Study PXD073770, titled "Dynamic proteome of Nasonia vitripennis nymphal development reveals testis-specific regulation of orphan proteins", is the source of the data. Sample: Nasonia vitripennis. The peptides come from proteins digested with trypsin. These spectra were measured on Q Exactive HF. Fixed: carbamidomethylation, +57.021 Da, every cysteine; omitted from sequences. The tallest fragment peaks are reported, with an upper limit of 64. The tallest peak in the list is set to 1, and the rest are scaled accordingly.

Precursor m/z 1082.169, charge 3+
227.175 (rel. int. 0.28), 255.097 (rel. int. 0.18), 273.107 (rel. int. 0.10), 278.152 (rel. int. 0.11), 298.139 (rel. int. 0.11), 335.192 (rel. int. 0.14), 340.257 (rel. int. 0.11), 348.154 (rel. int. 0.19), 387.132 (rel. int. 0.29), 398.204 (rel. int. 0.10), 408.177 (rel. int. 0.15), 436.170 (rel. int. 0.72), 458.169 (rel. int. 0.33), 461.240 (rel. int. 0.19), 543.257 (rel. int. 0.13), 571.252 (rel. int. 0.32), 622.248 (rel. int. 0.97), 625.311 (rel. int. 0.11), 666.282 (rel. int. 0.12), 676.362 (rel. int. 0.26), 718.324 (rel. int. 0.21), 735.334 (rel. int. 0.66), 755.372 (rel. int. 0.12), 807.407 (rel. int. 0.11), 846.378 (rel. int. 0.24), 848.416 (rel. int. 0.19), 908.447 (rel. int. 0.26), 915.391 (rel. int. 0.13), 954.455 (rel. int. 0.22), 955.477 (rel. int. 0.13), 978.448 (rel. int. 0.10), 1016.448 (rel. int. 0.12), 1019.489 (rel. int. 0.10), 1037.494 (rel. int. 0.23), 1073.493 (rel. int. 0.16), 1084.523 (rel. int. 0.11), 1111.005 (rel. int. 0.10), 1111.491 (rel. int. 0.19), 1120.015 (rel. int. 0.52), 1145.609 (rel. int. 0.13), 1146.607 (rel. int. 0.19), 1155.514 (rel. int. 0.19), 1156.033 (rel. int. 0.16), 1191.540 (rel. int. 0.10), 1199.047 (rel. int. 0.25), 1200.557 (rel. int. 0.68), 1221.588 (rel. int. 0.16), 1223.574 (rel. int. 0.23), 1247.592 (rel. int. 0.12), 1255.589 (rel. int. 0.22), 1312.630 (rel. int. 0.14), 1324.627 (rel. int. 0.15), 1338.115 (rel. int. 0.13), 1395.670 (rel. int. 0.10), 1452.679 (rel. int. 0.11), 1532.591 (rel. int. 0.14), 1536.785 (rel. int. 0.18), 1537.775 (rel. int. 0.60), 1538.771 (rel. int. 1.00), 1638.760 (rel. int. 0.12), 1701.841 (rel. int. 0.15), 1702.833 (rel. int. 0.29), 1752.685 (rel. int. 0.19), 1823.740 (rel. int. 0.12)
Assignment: (ac)-TEYWLISAPGDKTCQQTWETMNNLTSK
Conf.: 99%
Formula: C141H214N36O48S2; Measured neutral mass: 3243.485 Da; Order taken from the database: T1-E2, P9-Q15, N22-L24, T25-K27
Fragment assignments: [(622.248, "b4"), (436.170, "b3"), (735.334, "b5"), (1120.015, "y19²⁺"), (227.175, "internal LI"), (908.447, "y8"), (676.362, "y6"), (1199.047, "y21²⁺"), (1037.494, "y9"), (1223.574, "y10"), (1255.589, "y22²⁺"), (718.324, "y12-NH3²⁺"), (1155.514, "y20²⁺"), (1111.491, "y19-NH3²⁺"), (848.416, "b6"), (255.097, "b2-H2O"), (1324.627, "y11"), (408.177, "a3"), (335.192, "y3"), (807.407, "y7"), (1452.679, "y12"), (273.107, "b2"), (1019.489, "y9-H2O"), (398.204, "internal PGDK"), (1111.005, "y19-H2O²⁺")]